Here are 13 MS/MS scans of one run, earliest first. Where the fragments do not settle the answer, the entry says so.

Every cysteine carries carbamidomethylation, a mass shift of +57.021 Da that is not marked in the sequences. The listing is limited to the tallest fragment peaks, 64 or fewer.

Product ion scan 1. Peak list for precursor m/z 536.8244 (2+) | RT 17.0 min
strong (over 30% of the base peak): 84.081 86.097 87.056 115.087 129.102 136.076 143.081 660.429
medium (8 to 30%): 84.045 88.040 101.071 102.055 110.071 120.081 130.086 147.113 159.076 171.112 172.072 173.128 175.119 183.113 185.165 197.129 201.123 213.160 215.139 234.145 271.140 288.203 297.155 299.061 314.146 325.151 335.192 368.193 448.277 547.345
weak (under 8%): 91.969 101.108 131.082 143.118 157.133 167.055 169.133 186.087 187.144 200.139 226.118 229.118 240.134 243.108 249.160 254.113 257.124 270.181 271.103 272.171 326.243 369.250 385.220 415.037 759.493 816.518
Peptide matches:
1) AANGVIVITSK (confidence 99%)
PTMs: none; Chemical formula: C47H85N13O15; Order not shown by the fragments: none
Fragment annotation: 86.10 immonium L/I, 115.09 a2, 129.10 y1-H2O, 143.08 b2, 84.08 immonium K-NH3, 660.43 y6, 87.06 immonium N, 335.19 y3, 147.11 y1, 234.15 y2, 448.28 y4, 547.35 y5, 271.14 internal NGV, 130.09 y1-NH3, 314.15 b4, 816.52 y8, 243.11 internal ANG, 759.49 y7, 270.18 internal GVI, 326.24 internal IVI, 101.11 immonium K, 257.12 b3, 369.25 internal GVIV

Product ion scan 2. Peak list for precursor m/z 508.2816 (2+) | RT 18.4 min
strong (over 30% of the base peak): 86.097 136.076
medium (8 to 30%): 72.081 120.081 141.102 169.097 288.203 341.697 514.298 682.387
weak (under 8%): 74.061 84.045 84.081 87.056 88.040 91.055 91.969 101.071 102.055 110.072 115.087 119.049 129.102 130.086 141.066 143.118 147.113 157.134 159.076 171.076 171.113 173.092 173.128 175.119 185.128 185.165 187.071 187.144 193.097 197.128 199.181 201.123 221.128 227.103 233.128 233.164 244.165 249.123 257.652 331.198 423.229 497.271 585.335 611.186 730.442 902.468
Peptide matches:
1) IGYPAPELR (confidence 95%)
PTMs: none; Chemical formula: C47H74N12O13; Order not shown by the fragments: P6-E7
Fragment annotation: 136.08 immonium Y, 86.10 immonium L/I, 682.39 y6, 514.30 y4, 341.70 y6++, 169.10 internal PA, 141.10 internal PA-CO, 288.20 y2, 171.11 b2, 257.65 y4++, 175.12 y1, 585.34 y5, 102.06 immonium E, 84.05 immonium E-H2O, 143.12 a2, 497.27 y4-NH3, 902.47 y8, 423.23 y7++, 227.10 internal PE

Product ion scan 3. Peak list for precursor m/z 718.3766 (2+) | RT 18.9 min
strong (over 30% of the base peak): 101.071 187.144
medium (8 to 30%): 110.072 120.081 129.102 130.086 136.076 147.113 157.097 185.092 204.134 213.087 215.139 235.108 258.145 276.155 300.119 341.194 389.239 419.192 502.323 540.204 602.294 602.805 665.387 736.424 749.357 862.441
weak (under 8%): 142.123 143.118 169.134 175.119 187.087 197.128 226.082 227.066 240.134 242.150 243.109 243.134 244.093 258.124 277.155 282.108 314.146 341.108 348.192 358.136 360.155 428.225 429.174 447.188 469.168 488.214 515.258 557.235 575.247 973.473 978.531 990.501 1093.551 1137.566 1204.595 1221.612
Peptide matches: no reliable match
Part of the spectrum fits: SPDFQLFSSSHGK [z=2] - 147.11 y1, 185.09 b2, 204.13 y2, 300.12 b3, 341.19 y3, 428.23 y4, 447.19 b4, 515.26 y5, 575.25 b5, 602.29 y6, 749.36 y7, 862.44 y8, 990.50 y9, 1137.57 y10

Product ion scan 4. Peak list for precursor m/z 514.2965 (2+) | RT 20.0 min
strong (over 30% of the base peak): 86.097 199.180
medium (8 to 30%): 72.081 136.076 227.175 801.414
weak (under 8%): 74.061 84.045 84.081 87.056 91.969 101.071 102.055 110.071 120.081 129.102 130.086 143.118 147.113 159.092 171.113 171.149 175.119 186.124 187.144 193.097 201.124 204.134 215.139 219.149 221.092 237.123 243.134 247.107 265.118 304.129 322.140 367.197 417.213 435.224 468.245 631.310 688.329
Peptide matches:
1) LIIGYSFSK (confidence 85%)
PTMs: none; Chemical formula: C50H78N10O13; Order not shown by the fragments: S6-S8
Fragment annotation: 86.10 immonium L/I, 199.18 a2, 227.18 b2, 136.08 immonium Y, 801.41 y7, 120.08 immonium F, 688.33 y6, 129.10 y1-H2O, 84.08 immonium K-NH3, 147.11 y1, 468.25 y4, 322.14 internal SFS, 304.13 internal SFS-H2O, 130.09 y1-NH3, 221.09 internal GY, 171.11 internal IG, 631.31 y5, 193.10 internal GY-CO, 143.12 internal IG-CO

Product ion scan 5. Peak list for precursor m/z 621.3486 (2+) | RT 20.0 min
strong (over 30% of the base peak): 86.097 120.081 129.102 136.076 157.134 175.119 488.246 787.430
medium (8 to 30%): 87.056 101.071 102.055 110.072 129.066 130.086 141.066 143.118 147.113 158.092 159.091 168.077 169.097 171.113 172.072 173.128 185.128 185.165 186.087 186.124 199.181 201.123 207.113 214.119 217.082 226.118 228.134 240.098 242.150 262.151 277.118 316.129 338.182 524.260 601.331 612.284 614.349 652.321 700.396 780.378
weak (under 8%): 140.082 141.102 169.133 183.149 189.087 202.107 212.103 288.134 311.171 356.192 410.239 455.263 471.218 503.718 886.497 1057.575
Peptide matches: unassigned

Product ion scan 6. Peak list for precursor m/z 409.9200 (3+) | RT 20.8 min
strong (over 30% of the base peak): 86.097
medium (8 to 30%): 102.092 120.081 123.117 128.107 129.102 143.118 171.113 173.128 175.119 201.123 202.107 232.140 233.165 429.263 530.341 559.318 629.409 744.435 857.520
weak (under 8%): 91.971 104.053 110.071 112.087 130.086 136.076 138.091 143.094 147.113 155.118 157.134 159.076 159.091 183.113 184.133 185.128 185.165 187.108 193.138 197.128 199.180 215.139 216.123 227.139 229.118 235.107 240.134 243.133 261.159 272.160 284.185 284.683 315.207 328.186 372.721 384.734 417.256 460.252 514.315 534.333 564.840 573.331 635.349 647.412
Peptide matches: no reliable match

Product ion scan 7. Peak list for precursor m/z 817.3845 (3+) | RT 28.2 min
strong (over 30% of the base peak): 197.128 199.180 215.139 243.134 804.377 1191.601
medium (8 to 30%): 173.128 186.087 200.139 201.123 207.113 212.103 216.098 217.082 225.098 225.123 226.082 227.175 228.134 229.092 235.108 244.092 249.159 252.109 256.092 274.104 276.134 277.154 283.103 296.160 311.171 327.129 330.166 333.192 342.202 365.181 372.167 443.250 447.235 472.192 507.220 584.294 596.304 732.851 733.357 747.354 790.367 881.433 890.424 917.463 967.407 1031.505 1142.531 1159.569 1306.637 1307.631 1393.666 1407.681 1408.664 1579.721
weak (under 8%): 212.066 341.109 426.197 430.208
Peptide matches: not identified

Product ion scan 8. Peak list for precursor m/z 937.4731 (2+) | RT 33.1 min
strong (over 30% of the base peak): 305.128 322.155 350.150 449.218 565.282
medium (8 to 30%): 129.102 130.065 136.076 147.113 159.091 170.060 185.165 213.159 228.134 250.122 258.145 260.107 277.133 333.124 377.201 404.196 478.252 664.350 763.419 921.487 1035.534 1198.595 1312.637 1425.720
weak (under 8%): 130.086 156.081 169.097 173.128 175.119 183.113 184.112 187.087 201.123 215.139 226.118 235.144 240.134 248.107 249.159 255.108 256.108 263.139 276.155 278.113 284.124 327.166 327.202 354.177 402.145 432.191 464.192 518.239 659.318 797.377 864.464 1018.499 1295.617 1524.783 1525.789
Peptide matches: unidentified

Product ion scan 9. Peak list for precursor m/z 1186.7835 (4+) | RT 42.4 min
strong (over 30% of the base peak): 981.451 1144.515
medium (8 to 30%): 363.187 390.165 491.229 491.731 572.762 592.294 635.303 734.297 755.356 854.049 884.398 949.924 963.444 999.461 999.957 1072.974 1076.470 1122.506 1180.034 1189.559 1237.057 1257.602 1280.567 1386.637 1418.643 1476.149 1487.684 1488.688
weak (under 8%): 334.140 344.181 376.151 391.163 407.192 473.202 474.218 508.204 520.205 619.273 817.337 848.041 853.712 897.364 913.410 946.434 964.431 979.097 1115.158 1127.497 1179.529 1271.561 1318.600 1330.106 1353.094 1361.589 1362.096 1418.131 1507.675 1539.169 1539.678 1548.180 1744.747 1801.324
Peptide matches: no reliable match

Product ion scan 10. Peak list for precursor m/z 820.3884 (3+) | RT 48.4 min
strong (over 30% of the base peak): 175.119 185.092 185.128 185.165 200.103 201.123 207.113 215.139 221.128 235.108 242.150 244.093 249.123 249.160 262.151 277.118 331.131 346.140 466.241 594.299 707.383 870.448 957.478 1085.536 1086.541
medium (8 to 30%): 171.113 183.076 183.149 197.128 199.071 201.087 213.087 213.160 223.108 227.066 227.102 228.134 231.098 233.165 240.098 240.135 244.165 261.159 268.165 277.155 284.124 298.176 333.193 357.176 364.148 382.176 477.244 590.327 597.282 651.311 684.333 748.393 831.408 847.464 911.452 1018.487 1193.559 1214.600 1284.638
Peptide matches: no peptide assigned

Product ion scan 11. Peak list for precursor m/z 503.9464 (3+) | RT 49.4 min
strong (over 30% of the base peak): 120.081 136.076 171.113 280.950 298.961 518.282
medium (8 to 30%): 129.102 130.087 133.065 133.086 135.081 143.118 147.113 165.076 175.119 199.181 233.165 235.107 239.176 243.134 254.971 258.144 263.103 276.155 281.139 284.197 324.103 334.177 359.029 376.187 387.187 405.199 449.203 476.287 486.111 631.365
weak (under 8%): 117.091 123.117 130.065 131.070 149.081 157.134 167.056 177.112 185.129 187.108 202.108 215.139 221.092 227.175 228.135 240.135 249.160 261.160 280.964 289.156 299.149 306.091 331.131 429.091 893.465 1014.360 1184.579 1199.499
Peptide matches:
1) VALYGIDFLIEEK (confidence 99%)
PTMs: none; Chemical formula: C72H112N14O21; Order not shown by the fragments: V1-A2, Y4-I6, D7-F8
Fragment annotation: 120.08 immonium F, 136.08 immonium Y, 518.28 y4, 171.11 b2, 258.14 y2-H2O, 276.16 y2, 387.19 y3-H2O, 235.11 internal DF-CO, 147.11 y1, 129.10 y1-H2O, 631.37 y5, 143.12 a2, 263.10 internal DF, 243.13 internal IE, 199.18 internal LI-CO, 405.20 y3, 130.09 y1-NH3, 284.20 b3, 233.17 internal FL-CO, 334.18 internal LYG, 449.20 internal YGID, 376.19 internal IDF, 261.16 internal FL, 221.09 internal YG, 227.18 internal LI, 215.14 internal IE-CO, 185.13 internal AL, 157.13 internal AL-CO, 893.47 y7

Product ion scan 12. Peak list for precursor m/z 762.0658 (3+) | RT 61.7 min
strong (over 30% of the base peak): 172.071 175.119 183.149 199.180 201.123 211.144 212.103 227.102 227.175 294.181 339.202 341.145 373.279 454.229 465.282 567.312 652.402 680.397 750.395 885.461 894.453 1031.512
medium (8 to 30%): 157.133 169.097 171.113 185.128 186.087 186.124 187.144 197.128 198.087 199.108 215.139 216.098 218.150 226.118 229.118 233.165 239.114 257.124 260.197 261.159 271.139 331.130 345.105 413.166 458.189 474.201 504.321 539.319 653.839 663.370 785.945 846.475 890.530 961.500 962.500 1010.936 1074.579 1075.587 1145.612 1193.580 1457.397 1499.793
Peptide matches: not identified

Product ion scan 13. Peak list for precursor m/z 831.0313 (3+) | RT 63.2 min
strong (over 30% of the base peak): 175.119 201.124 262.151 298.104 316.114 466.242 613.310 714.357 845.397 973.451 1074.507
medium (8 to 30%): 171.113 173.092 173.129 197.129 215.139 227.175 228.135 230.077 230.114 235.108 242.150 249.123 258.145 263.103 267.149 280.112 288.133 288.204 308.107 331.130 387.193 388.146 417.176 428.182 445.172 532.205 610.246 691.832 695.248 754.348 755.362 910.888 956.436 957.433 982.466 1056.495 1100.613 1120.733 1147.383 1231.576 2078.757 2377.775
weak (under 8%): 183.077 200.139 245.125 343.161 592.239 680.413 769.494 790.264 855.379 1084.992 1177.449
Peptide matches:
1) EADFFCFGTNDLTQMTFGFSR (confidence 99%)
PTMs: only the fixed ones; Chemical formula: C111H155N27O35S2; Order not shown by the fragments: E1-D3, C6-L12, G18-F19
Fragment annotation: 714.36 y6, 845.40 y7, 175.12 y1, 466.24 y4, 973.45 y8, 613.31 y5, 1074.51 y9, 262.15 y2, 316.11 b3, 298.10 b3-H2O, 230.11 internal TQ, 235.11 internal FS, 173.09 a2, 230.08 internal ND, 445.17 b4-H2O, 215.14 internal LT, 957.43 y8-NH3 iso1, 388.15 internal GTND, 280.11 internal FC-CO, 249.12 internal TF, 610.25 b5, 1056.50 y9-H2O, 308.11 internal FC, 956.44 y8-NH3, 263.10 internal DF, 197.13 internal LT-H2O, 183.08 b2-H2O, 592.24 b5-H2O, 343.16 internal NDL, 245.13 y2-NH3

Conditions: The proteins were cleaved with trypsin. Acquired on Q Exactive with HCD.